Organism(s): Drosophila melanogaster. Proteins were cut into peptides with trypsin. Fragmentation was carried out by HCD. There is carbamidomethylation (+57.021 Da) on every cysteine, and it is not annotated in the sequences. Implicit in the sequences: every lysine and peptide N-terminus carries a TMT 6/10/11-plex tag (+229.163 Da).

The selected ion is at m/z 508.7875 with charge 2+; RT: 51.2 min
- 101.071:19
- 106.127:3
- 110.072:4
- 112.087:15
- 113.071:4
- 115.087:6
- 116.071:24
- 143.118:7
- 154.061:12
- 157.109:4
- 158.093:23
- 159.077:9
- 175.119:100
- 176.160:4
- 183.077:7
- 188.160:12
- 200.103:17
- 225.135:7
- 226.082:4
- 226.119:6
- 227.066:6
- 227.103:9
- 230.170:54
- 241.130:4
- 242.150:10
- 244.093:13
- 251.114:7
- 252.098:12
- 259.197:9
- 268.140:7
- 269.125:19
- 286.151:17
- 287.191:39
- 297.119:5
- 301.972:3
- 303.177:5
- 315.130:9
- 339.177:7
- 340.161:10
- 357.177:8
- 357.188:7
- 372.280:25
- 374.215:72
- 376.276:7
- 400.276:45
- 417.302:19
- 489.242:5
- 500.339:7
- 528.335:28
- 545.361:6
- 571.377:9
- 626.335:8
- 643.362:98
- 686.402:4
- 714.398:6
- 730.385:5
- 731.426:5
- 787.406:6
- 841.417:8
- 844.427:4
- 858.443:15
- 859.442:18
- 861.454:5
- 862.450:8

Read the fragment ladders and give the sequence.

The precursor is at m/z 508.7875, its charge is 2+, and its neutral mass is 1015.560 Da.

With water plus a proton (19.018) as the starting point, the y ladder from the C-terminus reads:
y1 175.119: +156.101 = R
y2 303.177: +128.058 = Q
y3 374.215: +71.038 = A
y4 489.242: +115.027 = D
y6 730.385: +241.143 = possibly L/I + Q
End of the y ladder to MH+: 286.18 = G with the terminal +229.16

From the N-terminus, the b series, with one proton (1.007) as its origin:
b1 287.191: +286.184 = G with the terminal +229.16
b2 400.276: +113.085 = L/I
b3 528.335: +128.059 = Q
b4 643.362: +115.027 = D
b5 714.398: +71.036 = A
MH+ minus water minus the last b ion: 284.16 = possibly Q + R

The peptide that matches is GLQDAQR, with a calculated mass of 1015.561 Da. The masses do not tell L from I, so that choice is not read from the ladders.

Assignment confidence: very high, 99%
Peak annotations: 101.071 (immonium Q), 112.087 (immonium R-17), 157.109 (y1-18), 158.093 (y1-17), 175.119 (y1), 200.103 (int(AQ)), 230.170 (whole tag), 242.150 (int(LQ)), 244.093 (int(QD)), 259.197 (a1), 286.151 (y2-17), 287.191 (b1), 303.177 (y2), 315.130 (int(QDA)), 357.177 (int(LQD)), 357.188 (y3-17), 372.280 (a2), 374.215 (y3), 400.276 (b2), 489.242 (y4), 500.339 (a3), 528.335 (b3), 626.335 (b4-17), 643.362 (b4), 686.402 (a5), 714.398 (b5), 730.385 (y6)